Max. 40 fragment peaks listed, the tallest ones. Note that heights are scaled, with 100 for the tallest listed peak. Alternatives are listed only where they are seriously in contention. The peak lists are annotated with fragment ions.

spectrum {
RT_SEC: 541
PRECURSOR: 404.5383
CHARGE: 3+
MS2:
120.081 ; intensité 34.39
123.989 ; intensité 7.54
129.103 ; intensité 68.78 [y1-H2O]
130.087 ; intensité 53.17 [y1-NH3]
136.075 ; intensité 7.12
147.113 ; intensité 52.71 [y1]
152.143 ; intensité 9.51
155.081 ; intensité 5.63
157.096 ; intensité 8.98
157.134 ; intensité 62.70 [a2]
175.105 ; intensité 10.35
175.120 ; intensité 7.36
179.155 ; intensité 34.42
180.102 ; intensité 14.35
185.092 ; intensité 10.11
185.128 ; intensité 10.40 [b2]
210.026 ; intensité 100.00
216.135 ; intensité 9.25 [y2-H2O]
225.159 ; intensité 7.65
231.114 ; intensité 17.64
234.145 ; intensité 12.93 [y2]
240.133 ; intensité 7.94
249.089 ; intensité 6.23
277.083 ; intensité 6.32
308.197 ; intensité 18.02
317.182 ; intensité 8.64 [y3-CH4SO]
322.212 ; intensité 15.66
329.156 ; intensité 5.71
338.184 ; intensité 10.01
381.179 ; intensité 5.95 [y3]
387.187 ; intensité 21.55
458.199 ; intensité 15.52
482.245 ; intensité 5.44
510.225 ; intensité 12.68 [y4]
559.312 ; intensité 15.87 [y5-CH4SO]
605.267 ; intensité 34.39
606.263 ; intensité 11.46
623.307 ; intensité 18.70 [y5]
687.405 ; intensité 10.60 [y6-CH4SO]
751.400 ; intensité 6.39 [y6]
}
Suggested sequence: AIM[Oxidation]EKLEM[Oxidation]SK - 0.99
PTMs: oxidation on M3 and oxidation on M8 | Calculated monoisotopic mass: 1210.5937 Da | Precursor mass error: -0.6 ppm | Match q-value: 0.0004 | Stretches of unproven order: A1-I2, M3-E4

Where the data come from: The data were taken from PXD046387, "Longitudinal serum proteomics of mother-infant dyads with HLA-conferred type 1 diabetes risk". This one is from Homo sapiens. Digest: trypsin. MS2 spectra: HCD, acquired on Q Exactive HF.